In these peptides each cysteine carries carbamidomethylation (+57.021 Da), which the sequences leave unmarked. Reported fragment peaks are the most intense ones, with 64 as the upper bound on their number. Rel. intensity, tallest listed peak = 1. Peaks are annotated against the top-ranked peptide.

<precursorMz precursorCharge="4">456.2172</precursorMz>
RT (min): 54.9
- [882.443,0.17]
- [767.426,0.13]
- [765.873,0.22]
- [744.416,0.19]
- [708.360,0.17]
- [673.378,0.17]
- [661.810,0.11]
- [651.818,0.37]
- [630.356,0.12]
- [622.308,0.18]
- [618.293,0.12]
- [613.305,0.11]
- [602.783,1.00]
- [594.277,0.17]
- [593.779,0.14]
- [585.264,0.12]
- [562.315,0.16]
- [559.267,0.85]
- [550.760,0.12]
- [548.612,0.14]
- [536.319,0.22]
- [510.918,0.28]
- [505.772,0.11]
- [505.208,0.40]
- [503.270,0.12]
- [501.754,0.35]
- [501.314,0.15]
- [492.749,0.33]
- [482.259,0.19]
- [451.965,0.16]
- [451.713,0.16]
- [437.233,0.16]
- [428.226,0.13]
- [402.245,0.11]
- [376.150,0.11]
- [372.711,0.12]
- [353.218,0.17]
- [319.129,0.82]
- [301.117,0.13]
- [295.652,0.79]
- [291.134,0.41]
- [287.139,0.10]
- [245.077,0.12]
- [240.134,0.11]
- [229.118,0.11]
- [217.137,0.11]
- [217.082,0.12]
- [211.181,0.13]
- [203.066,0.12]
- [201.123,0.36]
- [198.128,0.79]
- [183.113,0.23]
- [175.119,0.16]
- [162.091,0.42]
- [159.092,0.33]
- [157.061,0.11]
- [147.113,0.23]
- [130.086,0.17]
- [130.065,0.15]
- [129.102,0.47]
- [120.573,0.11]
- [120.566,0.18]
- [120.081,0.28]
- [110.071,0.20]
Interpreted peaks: y10++ at 602.783, y9++ at 559.267, b2 at 319.129, y1-H2O at 129.102, a1 at 162.091, a2 at 291.134, b3 at 505.208, LS internal at 201.123, y8++ at 501.754, y8-H2O++ at 492.749, imm W at 159.092, imm F at 120.081, LS-H2O internal at 183.113, y1 at 147.113, y4 at 536.319, imm H at 110.071, y6 at 744.416, y1-NH3 at 130.086, y5 at 673.378, y10-H2O++ isotope at 594.277, p-H2O++++ at 451.713, p-H2O++++ isotope at 451.965, y7++ at 437.233, y10-H2O++ at 593.779, b2-H2O at 301.117, y7-H2O++ at 428.226, DE internal at 245.077, SD internal at 203.066, DE-CO internal at 217.082, b4 at 618.293, y6++ at 372.711
Peptide: [+42.0106]-FEWLSDEEAHFNKK, probability 0.80
Measured neutral mass: 1820.840 Da

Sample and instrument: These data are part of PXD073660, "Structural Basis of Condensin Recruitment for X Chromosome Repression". Organism: Caenorhabditis elegans. Conditions of this sample: treatment: BS3 cross-linking; dose: 0.5 mM BS3; extract: in-gel trypsin digest of cross-linked bands. Peptides were generated by digestion with trypsin. What were the spectra measured on? Orbitrap Ascend.